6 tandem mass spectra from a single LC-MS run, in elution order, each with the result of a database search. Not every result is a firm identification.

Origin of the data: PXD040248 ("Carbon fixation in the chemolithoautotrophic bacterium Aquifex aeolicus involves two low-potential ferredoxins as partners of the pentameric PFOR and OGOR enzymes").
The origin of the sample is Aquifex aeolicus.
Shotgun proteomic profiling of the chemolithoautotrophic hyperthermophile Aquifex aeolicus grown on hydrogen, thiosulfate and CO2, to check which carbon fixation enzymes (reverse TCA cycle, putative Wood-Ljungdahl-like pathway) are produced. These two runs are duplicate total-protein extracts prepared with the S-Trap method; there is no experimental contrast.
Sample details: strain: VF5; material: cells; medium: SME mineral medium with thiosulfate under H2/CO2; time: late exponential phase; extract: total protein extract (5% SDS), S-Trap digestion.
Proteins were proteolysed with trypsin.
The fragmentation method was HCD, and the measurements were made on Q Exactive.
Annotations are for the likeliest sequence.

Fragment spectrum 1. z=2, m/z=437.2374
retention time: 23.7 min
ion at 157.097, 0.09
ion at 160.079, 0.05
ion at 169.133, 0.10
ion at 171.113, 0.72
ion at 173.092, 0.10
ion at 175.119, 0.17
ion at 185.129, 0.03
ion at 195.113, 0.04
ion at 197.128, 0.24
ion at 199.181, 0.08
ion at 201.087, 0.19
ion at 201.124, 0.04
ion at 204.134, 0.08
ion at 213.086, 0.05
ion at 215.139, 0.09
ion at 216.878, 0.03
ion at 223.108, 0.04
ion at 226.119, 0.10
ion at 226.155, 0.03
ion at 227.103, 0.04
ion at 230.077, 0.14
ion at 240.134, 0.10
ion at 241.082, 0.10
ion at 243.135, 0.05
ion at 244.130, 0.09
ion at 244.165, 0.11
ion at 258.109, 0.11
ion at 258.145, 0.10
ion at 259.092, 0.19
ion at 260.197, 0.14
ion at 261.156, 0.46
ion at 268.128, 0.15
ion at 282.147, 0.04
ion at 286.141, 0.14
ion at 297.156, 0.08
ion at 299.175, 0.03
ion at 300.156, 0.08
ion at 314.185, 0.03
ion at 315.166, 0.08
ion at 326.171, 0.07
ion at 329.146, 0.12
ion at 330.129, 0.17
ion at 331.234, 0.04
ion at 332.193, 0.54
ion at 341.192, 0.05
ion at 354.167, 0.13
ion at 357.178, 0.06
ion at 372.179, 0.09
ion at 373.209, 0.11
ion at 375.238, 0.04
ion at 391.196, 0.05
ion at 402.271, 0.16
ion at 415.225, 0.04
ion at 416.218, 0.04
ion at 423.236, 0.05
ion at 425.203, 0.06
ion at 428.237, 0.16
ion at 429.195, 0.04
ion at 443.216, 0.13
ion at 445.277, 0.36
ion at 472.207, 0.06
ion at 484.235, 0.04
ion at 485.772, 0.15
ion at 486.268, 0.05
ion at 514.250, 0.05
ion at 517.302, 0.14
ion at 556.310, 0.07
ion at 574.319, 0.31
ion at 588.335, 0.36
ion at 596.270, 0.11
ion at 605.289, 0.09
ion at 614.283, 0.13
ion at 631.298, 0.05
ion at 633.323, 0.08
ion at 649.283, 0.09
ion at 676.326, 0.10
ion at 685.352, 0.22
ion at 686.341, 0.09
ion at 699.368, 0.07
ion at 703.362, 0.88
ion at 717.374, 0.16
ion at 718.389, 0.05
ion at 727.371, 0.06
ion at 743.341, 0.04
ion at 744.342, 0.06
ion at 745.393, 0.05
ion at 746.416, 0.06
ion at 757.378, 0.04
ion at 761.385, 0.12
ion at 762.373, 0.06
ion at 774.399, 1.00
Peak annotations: no assignments
Ranking: no confident match
Observed mass: 872.460 Da

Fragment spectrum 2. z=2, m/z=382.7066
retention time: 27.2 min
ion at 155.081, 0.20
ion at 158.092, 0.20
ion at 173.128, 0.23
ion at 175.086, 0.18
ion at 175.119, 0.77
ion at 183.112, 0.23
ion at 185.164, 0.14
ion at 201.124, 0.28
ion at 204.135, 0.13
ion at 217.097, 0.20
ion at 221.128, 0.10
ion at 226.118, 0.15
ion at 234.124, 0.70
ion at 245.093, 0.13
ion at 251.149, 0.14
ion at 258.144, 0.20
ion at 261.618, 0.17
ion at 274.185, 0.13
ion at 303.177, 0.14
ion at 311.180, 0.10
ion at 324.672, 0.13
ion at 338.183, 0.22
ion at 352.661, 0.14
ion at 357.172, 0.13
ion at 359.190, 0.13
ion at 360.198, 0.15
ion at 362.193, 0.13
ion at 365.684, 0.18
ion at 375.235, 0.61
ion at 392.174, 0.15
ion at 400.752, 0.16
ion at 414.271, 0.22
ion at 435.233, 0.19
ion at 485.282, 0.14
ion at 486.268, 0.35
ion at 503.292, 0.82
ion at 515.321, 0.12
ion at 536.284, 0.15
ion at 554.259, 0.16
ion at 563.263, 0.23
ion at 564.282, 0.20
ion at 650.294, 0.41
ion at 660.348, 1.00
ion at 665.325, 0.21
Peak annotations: no assignments
Ranking: no confident match
Observed mass: 763.399 Da

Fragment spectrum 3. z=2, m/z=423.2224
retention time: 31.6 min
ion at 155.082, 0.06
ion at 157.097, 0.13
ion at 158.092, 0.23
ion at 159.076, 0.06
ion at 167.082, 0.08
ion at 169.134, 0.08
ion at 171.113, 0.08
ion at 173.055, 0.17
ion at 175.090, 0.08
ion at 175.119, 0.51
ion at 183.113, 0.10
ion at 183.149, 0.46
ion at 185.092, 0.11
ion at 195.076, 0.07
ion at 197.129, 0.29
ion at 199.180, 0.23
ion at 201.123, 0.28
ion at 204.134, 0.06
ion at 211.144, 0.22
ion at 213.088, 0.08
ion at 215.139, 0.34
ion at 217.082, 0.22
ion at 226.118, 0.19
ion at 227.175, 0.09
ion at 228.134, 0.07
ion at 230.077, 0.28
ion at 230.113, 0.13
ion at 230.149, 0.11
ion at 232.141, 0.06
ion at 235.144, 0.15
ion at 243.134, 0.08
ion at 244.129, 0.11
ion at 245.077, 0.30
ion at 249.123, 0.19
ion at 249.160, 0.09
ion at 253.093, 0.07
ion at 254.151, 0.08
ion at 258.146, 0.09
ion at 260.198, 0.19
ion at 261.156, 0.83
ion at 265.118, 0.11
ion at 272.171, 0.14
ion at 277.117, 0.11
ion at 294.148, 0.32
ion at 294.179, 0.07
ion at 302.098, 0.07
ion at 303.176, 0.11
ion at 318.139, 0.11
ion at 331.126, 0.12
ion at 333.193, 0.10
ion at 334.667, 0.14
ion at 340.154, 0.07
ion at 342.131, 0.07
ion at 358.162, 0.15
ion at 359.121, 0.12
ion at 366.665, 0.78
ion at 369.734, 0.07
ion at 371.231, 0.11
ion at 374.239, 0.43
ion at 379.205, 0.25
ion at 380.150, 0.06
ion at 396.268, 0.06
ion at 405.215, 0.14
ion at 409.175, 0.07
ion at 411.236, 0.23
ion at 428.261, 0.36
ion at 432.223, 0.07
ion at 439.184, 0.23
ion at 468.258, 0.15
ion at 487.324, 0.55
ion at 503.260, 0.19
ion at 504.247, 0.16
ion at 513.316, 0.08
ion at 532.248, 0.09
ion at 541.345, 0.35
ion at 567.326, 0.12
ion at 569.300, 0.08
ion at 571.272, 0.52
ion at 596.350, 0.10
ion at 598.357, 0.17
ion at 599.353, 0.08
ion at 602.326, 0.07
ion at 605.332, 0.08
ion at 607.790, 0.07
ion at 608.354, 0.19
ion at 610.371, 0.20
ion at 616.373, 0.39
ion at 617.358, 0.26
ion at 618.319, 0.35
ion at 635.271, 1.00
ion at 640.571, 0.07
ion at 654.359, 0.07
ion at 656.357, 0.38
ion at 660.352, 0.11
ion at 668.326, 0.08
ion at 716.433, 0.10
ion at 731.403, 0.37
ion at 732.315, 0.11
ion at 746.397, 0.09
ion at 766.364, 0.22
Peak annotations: no assignments
Ranking: no peptide assigned
Observed mass: 844.430 Da

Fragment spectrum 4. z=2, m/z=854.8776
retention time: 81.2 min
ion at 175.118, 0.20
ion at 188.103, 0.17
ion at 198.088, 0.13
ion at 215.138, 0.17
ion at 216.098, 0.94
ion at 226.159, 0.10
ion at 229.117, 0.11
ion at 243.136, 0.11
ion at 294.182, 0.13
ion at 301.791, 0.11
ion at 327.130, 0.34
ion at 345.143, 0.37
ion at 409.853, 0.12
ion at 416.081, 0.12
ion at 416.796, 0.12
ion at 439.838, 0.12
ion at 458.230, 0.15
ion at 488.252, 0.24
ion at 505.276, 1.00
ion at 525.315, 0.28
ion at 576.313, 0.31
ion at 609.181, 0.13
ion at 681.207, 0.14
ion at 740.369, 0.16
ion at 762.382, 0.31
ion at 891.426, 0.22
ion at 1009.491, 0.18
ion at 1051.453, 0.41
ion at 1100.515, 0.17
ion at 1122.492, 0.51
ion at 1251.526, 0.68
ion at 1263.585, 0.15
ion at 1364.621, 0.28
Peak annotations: no assignments
Ranking: no confident match
Observed mass: 1707.741 Da

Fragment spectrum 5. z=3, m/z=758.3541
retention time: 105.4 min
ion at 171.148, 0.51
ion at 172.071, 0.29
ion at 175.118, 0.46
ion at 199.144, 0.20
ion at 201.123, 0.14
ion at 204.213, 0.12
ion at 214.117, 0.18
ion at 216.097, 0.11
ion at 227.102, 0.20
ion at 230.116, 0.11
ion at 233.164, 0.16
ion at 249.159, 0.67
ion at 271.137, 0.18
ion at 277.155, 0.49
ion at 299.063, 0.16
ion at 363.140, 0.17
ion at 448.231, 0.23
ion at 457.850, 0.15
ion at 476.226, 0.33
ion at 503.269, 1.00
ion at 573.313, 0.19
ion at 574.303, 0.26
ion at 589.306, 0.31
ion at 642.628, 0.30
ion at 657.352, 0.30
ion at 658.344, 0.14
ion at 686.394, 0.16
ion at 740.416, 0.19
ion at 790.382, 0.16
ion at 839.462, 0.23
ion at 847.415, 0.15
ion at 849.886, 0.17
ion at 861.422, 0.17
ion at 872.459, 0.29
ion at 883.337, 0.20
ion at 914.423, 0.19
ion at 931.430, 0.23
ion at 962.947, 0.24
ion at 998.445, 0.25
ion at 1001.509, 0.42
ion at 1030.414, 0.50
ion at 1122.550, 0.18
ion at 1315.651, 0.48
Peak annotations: no assignments
Ranking: none found
Observed mass: 2272.040 Da

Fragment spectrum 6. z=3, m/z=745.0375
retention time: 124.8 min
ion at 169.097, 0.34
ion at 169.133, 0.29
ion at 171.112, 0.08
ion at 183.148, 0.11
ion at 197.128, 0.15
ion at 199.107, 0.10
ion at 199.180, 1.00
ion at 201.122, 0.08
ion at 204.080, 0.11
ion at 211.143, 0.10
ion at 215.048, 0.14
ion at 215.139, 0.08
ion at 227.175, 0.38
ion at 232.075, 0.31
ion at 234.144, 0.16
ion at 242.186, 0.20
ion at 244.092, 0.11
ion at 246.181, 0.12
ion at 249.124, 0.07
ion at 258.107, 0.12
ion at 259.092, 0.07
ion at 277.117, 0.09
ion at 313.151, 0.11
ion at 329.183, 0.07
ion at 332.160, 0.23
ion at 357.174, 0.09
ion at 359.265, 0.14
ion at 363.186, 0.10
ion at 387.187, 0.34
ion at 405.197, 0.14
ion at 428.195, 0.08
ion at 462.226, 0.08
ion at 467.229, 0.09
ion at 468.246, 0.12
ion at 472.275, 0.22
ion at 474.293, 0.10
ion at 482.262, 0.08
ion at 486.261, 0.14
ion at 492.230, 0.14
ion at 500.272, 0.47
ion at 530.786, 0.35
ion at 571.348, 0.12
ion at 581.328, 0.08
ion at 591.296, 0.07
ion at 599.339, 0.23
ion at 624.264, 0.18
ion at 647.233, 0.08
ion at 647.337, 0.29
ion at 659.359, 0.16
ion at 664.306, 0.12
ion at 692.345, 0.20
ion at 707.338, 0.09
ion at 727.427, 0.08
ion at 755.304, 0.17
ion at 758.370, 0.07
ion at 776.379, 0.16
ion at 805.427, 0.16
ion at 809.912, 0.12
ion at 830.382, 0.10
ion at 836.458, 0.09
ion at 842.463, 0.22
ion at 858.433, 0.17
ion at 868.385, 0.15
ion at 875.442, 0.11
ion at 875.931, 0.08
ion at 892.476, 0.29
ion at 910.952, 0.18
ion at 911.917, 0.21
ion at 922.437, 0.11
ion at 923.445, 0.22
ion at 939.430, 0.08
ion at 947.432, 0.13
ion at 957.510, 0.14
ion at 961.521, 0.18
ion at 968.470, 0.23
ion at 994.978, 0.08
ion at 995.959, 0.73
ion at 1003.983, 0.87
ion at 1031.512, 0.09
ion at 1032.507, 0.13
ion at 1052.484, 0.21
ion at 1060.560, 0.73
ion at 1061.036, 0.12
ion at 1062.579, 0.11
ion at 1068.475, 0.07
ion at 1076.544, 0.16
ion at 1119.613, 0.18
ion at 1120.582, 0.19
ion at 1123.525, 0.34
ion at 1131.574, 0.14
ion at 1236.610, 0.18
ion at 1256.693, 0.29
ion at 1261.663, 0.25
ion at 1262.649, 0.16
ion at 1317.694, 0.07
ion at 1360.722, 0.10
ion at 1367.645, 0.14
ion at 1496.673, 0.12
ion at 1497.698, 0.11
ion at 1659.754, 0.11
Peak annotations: no assignments
Ranking: unidentified
Observed mass: 2232.091 Da